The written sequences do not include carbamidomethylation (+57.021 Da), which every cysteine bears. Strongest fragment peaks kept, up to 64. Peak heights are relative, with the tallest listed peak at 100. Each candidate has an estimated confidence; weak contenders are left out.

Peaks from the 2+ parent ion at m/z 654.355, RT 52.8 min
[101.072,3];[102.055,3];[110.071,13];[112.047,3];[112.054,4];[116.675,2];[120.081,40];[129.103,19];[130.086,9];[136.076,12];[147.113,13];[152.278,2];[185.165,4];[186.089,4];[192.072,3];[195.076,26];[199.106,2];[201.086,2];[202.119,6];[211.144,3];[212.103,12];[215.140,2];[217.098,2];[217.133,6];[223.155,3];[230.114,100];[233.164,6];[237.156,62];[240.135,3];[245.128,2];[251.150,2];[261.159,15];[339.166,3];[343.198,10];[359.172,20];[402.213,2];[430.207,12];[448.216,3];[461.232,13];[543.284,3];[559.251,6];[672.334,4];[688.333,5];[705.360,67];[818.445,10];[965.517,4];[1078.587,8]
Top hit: TQIFLPFNAEK
Est. probability: 99%
Elemental formula: C62H94N14O17
Calculated monoisotopic mass: 1306.6921 Da
Intensity explained: 71%
Source protein: DNA helicase RecQ (recQ, S6A2D8)
Location: 515-525
Order taken from the database: T1-Q2, P6-F7, N8-E10
Explained peaks:
- 147.113: y1
- 461.232: y4
- 705.360: y6
- 818.445: y7
- 965.517: y8
- 1078.587: y9
- 230.114: b2
- 343.198: b3
- 129.103: y1-H2O
- 130.086: y1-NH3
- 688.333: y6-NH3
- 212.103: b2-H2O
- 202.119: a2
- 186.089: internal NA
- 201.086: internal AE
- 211.144: internal LP
- 217.133: internal PF-CO
- 233.164: internal IF-CO
- 245.128: internal PF
- 261.159: internal IF
- 359.172: internal PFN
- 430.207: internal PFNA
- 559.251: internal PFNAE
- 101.072: Imm-Q
- 102.055: Imm-E
- 120.081: Imm-F

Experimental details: Experimental condition: organism: Treponema pedis; material: cell pellet. Peptides were produced with trypsin as the protease. Data were collected on Q Exactive.